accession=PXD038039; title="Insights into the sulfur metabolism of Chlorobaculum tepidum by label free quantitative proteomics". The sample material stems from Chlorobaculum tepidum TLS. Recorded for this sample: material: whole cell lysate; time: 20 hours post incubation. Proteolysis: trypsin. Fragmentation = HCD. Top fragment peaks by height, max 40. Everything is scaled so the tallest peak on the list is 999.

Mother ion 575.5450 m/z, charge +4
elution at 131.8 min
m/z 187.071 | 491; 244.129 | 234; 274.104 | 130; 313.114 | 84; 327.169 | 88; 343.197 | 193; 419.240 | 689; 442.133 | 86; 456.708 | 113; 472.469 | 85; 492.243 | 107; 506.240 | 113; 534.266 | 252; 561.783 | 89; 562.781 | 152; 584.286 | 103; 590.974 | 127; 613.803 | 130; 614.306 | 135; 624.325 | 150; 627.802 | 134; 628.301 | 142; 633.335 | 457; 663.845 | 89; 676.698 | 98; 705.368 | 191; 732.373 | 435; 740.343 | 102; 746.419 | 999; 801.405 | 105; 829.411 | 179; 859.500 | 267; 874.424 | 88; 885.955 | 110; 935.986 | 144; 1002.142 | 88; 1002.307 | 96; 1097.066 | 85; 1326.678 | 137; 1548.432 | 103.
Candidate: GESGVVIGHHGGSEHIIVDFPR, 0.99
PTMs: none
Theoretical neutral mass: 2298.1505 Da
Mass error: +0.2 ppm
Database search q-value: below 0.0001
Source protein: DUF4438 domain-containing protein (CT1979, Q8KB19)
Species: Chlorobaculum tepidum
Fragment matches:
y3 419.240
y4 534.266
y5 633.335
y6 746.419
y7 859.500
y12 1326.678
y12++ 663.845
y13++ 732.373
y15++ 829.411
y16++ 885.955
y16+++ 590.974
b2 187.071
b3 274.104
b4-H2O 313.114
int SGV 244.129
int SGVV 343.197